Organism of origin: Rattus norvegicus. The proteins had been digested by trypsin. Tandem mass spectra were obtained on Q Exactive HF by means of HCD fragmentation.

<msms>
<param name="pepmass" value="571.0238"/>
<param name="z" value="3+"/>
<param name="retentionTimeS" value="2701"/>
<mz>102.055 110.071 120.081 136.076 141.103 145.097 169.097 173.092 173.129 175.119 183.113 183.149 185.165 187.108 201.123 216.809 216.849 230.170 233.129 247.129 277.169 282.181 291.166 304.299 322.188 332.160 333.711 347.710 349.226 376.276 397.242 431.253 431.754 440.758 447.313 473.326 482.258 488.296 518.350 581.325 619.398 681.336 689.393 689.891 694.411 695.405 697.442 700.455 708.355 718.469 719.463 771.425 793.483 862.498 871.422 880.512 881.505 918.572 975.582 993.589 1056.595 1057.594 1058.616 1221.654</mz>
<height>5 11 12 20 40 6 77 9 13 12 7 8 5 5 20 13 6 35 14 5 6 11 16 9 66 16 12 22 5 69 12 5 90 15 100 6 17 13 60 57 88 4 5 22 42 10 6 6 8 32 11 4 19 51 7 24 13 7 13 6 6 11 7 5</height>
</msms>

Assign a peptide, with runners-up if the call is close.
{"(tmt)-HDVIVSIVTAAK(tmt)": "99%"}

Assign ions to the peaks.
376.28 → y1
447.31 → y2
518.35 → y3
619.40 → y4
718.47 → y5
918.57 → y7
482.26 → b2
581.33 → b3
291.17 → b3^2+
694.41 → b4
347.71 → b4^2+
793.48 → b5
397.24 → b5^2+
880.51 → b6
440.76 → b6^2+
993.59 → b7
700.46 → y5-H2O
862.50 → b6-H2O
431.75 → b6-H2O^2+
975.58 → b7-H2O
488.30 → b7-H2O^2+
145.10 → internal TA-CO
169.10 → internal VS-H2O
173.09 → internal TA
173.13 → internal SI-CO
183.11 → internal SI-H2O
187.11 → internal VS
201.12 → internal SI
110.07 → immonium H
230.17 → whole tag

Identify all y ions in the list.
y1, y2, y3, y4, y5 and y7.

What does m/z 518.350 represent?
At m/z 518.350 the ion is y3, which denotes the last 3 residues (AAK), charge 1+.